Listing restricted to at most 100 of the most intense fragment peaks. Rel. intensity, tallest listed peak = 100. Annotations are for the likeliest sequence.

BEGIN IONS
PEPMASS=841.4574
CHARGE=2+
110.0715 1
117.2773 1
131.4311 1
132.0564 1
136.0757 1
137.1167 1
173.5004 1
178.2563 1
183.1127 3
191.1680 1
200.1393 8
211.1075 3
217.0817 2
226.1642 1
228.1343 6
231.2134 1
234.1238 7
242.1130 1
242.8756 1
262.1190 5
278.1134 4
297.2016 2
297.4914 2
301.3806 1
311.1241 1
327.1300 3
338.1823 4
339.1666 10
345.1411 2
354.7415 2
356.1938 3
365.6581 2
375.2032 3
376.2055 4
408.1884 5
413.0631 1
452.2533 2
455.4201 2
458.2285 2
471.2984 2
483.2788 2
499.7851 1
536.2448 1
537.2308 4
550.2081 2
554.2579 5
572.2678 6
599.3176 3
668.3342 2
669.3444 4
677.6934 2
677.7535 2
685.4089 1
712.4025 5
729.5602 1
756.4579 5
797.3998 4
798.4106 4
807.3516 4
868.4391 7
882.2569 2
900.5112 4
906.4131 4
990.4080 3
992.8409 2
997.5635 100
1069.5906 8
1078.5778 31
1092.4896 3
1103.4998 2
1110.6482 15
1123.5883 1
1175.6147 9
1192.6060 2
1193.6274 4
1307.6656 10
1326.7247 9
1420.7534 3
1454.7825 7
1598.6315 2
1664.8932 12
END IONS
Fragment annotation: 756.4579 (y6) | 900.5112 (y8) | 997.5635 (y9) | 1110.6482 (y10) | 1326.7247 (y12) | 1454.7825 (y13) | 228.1343 (b2) | 356.1938 (b3) | 572.2678 (b5) | 137.1167 (y1-H2O) | 211.1075 (b2-NH3) | 338.1823 (b3-H2O) | 339.1666 (b3-NH3) | 554.2579 (b5-H2O) | 200.1393 (a2) | 217.0817 (int. SE) | 242.1130 (int. PGS) | 327.1300 (int. QSE-H2O) | 345.1411 (int. QSE) | 452.2533 (int. PGSPI) | 458.2285 (int. QSEI) | 471.2984 (int. PIFL) | 599.3176 (int. PGSPIF)
Likeliest peptide: QVQSEIPGSPIFLMK(+8) - 0.85; else none of these - 0.15
Calculated monoisotopic mass: 1680.9000 Da
Explained intensity: 50%
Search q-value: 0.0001
Precursor neutral mass: 1680.900 Da

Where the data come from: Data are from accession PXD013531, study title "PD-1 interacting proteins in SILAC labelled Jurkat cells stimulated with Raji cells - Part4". In terms of species, the sample is from Homo sapiens. Conditions of this sample: strain: Jurkat T cells with heavy-labelled Raji B cells; material: PD-1-OST affinity-purified complexes from cell lysate; extract: Strep-Tactin affinity purification. Digestion: trypsin. Acquisition instrument: Orbitrap Fusion Lumos. Processing: isotope clusters collapsed and converted to charge 1; other peaks left as measured.